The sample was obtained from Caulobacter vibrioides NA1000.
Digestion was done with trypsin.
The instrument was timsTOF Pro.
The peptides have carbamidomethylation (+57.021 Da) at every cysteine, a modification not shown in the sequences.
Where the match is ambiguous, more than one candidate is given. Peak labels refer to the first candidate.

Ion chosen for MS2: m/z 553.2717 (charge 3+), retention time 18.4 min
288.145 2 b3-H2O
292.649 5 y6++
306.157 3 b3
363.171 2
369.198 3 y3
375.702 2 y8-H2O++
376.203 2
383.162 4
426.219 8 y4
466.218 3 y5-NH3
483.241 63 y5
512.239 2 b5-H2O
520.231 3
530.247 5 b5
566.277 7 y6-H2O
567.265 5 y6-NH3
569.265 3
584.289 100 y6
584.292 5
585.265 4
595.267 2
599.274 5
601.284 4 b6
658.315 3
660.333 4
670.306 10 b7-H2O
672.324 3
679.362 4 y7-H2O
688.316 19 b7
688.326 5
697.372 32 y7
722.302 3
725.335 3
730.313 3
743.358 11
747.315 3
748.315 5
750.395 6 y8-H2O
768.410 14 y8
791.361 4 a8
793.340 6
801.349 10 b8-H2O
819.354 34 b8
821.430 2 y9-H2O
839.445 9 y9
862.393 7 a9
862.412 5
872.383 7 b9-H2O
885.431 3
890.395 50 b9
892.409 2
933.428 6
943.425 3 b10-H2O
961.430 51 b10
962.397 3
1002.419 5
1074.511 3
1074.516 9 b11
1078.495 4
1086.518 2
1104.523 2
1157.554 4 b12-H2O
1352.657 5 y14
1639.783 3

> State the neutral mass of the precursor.
Neutral mass = 3 × (m/z − 1.00728) = 1656.793 Da.

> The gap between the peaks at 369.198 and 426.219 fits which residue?
The spacing of 57.021 matches glycine (G), whose residue mass is 57.021.

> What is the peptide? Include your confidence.
APHHSASMAALTGGGHR
P(correct): 0.99

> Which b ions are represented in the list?
b3, b5, b6, b7, b8, b9, b10 and b11.

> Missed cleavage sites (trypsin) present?
It has none.